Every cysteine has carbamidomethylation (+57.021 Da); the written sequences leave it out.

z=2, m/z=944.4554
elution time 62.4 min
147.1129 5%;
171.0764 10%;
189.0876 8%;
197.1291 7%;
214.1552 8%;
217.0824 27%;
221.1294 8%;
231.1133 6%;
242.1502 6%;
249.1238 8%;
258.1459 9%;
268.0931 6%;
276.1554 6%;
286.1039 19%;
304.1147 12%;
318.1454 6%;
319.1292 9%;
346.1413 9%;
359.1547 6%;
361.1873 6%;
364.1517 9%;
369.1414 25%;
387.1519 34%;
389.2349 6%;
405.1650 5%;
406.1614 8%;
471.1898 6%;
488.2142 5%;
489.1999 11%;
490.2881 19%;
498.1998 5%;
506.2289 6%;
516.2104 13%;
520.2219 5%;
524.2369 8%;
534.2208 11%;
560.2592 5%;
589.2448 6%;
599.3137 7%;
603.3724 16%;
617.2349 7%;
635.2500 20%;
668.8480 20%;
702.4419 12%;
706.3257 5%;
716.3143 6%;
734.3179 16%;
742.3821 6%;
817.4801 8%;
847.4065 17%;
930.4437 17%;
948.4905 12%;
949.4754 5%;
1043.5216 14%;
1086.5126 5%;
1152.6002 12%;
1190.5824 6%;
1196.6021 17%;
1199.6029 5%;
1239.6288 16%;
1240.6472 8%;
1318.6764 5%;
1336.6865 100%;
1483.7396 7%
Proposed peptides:
* TDSTFPSGFMDVITIEK - confident, 99%
Precursor error: -0.5 ppm
Matched intensity: 57%
Bonds covered: 13 of 16
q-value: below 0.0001
Source protein: 40S ribosomal protein S4 (FUG_LOCUS55317, A0A4E9D9E9)
Residues: 718-734
Organism: Gibberella zeae
Neutral mass: 1886.896 Da
Residues the ladder does not order: T1-D2, G8-M10
Fragment ions:
1336.6865: y12
387.1519: b4-H2O
217.0824: b2
668.8480: y12²⁺
635.2500: internal PSGFMD
286.1039: b3-H2O
490.2881: y4
1239.6288: y11
603.3724: y5
1152.6002: y10
304.1147: b3
702.4419: y6
534.2208: b5-H2O
258.1459: y2-H2O
346.1413: internal MDV
817.4801: y7
249.1238: internal TF
189.0876: a2
221.1294: internal TF-CO
1483.7396: y13
276.1554: y2
389.2349: y3
742.3821: y13²⁺
231.1133: internal TF-H2O
520.2219: internal PSGFM
405.1650: b4
1318.6764: y12-H2O
147.1129: y1

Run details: The analysed material came from Fusarium graminearum. Sample conditions: extract: stress granule-enriched fraction. Protein digestion was performed with trypsin. Acquired on Q Exactive.